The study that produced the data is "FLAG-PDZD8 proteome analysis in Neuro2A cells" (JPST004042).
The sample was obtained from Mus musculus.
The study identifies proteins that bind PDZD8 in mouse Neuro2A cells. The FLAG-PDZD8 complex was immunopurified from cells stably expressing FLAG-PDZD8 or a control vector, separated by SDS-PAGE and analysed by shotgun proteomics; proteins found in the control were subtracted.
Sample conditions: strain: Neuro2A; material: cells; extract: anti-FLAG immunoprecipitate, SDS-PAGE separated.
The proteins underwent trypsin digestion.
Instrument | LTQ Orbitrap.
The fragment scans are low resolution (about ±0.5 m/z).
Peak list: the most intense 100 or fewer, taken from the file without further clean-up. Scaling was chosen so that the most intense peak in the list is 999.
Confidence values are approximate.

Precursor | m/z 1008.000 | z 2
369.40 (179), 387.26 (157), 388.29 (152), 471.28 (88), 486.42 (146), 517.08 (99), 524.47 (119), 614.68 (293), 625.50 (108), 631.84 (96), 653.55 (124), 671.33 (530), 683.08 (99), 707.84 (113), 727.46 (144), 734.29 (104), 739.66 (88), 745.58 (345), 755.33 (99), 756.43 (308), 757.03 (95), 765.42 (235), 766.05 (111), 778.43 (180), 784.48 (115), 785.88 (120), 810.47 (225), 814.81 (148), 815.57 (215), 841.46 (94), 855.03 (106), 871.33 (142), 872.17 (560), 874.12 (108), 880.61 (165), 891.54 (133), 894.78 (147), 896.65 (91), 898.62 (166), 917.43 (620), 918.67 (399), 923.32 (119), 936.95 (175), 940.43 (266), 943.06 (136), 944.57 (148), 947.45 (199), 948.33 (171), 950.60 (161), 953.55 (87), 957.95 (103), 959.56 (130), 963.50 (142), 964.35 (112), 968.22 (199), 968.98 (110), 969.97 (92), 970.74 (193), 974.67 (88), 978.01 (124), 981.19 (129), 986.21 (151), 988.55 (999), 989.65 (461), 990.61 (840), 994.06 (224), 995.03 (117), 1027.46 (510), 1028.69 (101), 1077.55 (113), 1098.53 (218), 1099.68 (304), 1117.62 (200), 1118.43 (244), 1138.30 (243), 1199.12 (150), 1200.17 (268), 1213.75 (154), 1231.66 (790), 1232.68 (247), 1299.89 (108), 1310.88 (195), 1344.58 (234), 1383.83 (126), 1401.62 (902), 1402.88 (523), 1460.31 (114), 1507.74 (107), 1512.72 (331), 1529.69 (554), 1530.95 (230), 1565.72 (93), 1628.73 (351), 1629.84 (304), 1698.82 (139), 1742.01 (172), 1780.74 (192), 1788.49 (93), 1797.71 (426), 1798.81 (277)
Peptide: (cam)-DTLVQGLNEAGDDLEAVAK
Posterior probability: 70%
Precursor neutral mass: 2013.985 Da
Fragment matches:
517.08	y5+
745.58	y7+
917.43	y9+
988.55	y10+
1117.62	y11+
1231.66	y12+
1344.58	y13+
1401.62	y14+
1529.69	y15+
765.42	y15++
1628.73	y16+
1742.01	y17+
387.26	b3+
486.42	b4+
671.33	b6+
784.48	b7+
898.62	b8+
1027.46	b9+
1098.53	b10+
1698.82	b16+
1797.71	b17+
727.46	y7-H2O+
1780.74	b17-NH3+
756.43	a7+ or y15-H2O++
989.65	y10+ M+1
1232.68	y12+ M+1
1629.84	y16+ M+1
1798.81	b17+ M+1